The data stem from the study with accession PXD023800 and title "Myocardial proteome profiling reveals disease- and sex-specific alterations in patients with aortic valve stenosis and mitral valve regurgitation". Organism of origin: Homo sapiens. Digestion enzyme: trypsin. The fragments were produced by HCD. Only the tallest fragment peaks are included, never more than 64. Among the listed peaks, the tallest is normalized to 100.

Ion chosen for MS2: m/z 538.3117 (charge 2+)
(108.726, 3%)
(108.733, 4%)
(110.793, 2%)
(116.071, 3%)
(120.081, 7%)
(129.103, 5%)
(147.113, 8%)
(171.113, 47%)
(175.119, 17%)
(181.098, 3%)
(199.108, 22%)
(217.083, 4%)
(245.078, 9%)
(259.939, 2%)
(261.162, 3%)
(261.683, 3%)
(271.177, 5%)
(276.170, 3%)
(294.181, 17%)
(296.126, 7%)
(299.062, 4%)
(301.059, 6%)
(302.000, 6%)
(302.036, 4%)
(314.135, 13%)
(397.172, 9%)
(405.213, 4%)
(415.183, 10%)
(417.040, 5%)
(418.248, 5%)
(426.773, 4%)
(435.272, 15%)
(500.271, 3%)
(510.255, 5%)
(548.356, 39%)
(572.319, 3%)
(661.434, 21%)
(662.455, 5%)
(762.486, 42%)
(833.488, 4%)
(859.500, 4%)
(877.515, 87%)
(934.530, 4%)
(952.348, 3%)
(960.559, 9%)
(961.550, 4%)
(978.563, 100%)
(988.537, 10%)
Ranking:
#1 PTDTILFIR | 0.99
Mods: none | Formula: C50H82N12O14 | Precursor mass error: +1.4 ppm | Bonds covered: 7 of 8 | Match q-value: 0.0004 | Source protein: Myosin-binding protein C, cardiac-type (MYBPC3, Q14896) | Position in protein: 1025-1033 | Measured neutral mass: 1074.609 Da | Peptide ends: one end was not made by the enzyme | Order not fixed by the main ion series: F7-I8
Assigned peaks: y1 at 175.12; y3 at 435.27; y4 at 548.36; y5 at 661.43; y6 at 762.49; y7 at 877.52; y8 at 978.56; b2 at 199.11; b3 at 314.14; b4 at 415.18; y2-NH3 at 271.18; y3-NH3 at 418.25; y7-H2O at 859.50; y8-H2O at 960.56; b2-H2O at 181.10; b3-H2O at 296.13; b4-H2O at 397.17; b5-H2O at 510.26; a2 at 171.11; int. TD at 217.08; int. LF at 261.16; Imm-F at 120.08